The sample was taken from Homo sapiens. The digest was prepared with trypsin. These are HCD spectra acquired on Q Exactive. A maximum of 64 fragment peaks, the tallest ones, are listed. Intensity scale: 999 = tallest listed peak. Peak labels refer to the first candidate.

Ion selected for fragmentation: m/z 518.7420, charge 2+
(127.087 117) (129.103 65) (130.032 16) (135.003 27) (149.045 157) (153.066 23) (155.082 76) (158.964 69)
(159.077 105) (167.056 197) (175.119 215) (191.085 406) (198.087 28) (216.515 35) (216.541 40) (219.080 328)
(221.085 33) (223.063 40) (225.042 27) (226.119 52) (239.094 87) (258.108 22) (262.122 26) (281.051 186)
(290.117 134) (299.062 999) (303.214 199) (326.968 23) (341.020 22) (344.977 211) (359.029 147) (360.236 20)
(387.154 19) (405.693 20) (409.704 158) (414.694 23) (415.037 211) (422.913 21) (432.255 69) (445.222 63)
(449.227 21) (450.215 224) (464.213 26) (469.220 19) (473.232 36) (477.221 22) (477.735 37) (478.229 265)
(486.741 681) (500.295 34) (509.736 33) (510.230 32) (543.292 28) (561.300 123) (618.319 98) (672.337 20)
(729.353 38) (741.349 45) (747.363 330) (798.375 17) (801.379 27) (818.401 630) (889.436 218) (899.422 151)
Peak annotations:
  175.119 y1 +R
  303.214 y2 +K
  432.255 y3 +E
  561.300 y4 +E
  747.363 y5 +E[Carbamidomethyl]
  818.401 y6 +A
  409.704 y6²⁺
  889.436 y7 +A
  445.222 y7²⁺
  219.080 b2 +M[Oxidation]A
  290.117 b3 +A
  543.292 y4-H2O
  729.353 y5-H2O
  801.379 y6-NH3
  155.082 b2-CH4SO
  226.119 b3-CH4SO
  191.085 a2
  262.122 a3
  486.741 p-CH4SO²⁺
  509.736 p-H2O²⁺
  510.230 p-NH3²⁺
  387.154 internal-AE[Carbamidomethyl]E
Proposed sequence: M[Oxidation]AAE[Carbamidomethyl]EEKR (prob. 0.65) or M[Oxidation]AAEE[Carbamidomethyl]EKR (prob. 0.05)